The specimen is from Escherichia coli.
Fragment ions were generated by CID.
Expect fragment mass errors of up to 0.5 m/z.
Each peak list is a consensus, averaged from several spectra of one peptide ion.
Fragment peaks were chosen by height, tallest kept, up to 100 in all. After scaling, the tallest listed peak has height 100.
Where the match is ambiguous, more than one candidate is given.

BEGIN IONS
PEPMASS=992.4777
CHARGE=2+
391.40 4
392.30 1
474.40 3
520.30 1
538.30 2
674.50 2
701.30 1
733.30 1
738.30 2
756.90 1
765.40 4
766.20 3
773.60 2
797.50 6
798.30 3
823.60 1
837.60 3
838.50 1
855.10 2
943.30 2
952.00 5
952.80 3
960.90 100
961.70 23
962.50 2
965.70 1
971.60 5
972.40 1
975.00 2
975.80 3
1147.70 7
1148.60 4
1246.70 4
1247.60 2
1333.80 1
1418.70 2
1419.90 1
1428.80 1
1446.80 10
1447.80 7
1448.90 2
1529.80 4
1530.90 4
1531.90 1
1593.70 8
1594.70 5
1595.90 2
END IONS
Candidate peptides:
#1 FQDEEVQRDVSIM[Oxidation]PFK (near certain)
Share of listed intensity explained: 19% | Protein: Chaperone protein DnaK (dnaK, P0A6Y8) | Protein's organism: Escherichia coli | Residues the ladder does not order: F1-D9, P14-K16
Annotated peaks: 1446.80 = b12, 1593.70 = b13, 1147.70 = b9, 1594.70 = b13 isotope, 1246.70 = b10, 1148.60 = b9 isotope, 837.60 = y7, 538.30 = y4, 1247.60 = b10 isotope, 738.30 = y6, 838.50 = y7 isotope, 1333.80 = b11